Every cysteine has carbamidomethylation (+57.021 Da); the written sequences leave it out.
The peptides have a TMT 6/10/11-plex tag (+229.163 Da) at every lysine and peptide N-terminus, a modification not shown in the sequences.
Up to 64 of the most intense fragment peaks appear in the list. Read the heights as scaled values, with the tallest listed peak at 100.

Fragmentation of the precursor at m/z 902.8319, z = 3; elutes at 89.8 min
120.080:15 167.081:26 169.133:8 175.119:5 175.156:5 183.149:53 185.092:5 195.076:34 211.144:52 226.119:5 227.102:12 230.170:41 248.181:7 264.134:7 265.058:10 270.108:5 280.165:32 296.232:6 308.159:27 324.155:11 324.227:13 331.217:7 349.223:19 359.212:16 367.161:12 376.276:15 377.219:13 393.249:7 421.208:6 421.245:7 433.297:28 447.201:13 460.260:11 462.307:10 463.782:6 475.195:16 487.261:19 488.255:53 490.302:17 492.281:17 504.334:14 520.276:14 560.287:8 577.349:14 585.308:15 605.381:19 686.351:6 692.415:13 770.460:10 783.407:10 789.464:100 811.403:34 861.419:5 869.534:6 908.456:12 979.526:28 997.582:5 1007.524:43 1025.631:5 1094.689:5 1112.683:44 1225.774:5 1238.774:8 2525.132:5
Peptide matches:
  EEPPEPVPS(ph)PIIPILPSTAGK (99%)
Monoisotopic mass: 2705.4698 Da
Error: +1.5 ppm
Cleavages seen: 14 of 20
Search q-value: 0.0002
Measured neutral mass: 2705.474 Da
Ions assigned:
120.080 15 ?
167.081 26 ?
169.133 8 ?
175.119 5 ?
175.156 5 ?
183.149 53 ?
185.092 5 ?
195.076 34 ?
211.144 52 ?
226.119 5 ?
227.102 12 ?
230.170 41 whole tag
248.181 7 ?
264.134 7 ?
265.058 10 ?
270.108 5 ?
280.165 32 ?
296.232 6 ?
308.159 27 ?
324.155 11 int EPP
324.227 13 int PII
331.217 7 a1
349.223 19 ?
359.212 16 b1
367.161 12 ?
376.276 15 y1
377.219 13 ?
393.249 7 ?
421.208 6 int PPEP
421.245 7 ?
433.297 28 y2
447.201 13 ?
460.260 11 a2
462.307 10 ?
463.782 6 ?
475.195 16 int PS(ph)PI
487.261 19 ?
488.255 53 b2
490.302 17 ?
492.281 17 ?
504.334 14 y3
520.276 14 int PPEPV
560.287 8 ?
577.349 14 ?
585.308 15 b3
605.381 19 y4
686.351 6 ?
692.415 13 y5
770.460 10 ?
783.407 10 a5
789.464 100 y6
811.403 34 b5
861.419 5 ?
869.534 6 ?
908.456 12 b6
979.526 28 a7
997.582 5 ?
1007.524 43 b7
1025.631 5 ?
1094.689 5 ?
1112.683 44 y9
1225.774 5 y10
1238.774 8 ?
2525.132 5 ?

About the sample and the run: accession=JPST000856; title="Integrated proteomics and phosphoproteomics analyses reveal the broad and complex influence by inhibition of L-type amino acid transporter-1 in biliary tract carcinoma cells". The biological material was derived from Homo sapiens. Sample details: strain: KKU-213; material: biliary tract cancer cells; extract: IMAC phosphopeptide enrichment. Enzyme: trypsin. MS used: Q Exactive.